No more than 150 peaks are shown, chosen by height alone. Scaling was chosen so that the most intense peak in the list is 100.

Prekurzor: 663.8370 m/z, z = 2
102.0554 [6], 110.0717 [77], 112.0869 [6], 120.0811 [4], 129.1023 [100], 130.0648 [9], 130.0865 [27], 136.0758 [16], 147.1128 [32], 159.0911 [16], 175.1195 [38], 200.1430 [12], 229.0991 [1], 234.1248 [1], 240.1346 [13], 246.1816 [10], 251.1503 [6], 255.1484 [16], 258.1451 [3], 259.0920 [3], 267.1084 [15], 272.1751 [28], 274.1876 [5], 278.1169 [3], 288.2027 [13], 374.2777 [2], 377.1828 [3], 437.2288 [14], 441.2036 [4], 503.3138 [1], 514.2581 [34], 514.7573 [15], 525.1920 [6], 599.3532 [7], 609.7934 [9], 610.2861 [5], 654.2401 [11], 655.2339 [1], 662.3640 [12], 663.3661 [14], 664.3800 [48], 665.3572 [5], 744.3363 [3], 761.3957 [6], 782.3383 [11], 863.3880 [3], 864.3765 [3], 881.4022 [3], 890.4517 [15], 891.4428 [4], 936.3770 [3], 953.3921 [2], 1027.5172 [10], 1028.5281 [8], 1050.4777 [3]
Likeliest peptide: WLHEEEEKVK, 99%
Monoisotopic mass: 1325.6616 Da
Mass error: -1.6 ppm
Intensity explained: 62%
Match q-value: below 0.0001
Precursor neutral mass: 1325.659 Da
Order taken from the database: W1-L2
Explained peaks:
y1-H2O	129.1023
immonium H	110.0717
y8²⁺	514.2581
y1	147.1128
a2	272.1751
y1-NH3	130.0865
immonium W	159.0911
internal HE	267.1084
y8²⁺ isotope	514.7573
y7	890.4517
b3	437.2288
internal EK-H2O	240.1346
y8	1027.5172
y2	246.1816
y8 isotope	1028.5281
y6	761.3957
immonium E	102.0554
internal HEEE	525.1920
internal LH	251.1503
internal EE	259.0920
internal EK	258.1451
b7	953.3921
y3	374.2777
y4	503.3138

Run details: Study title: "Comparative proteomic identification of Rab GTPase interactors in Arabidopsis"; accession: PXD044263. This one is from Arabidopsis thaliana. Digestion protease: trypsin. Instrument = Q Exactive.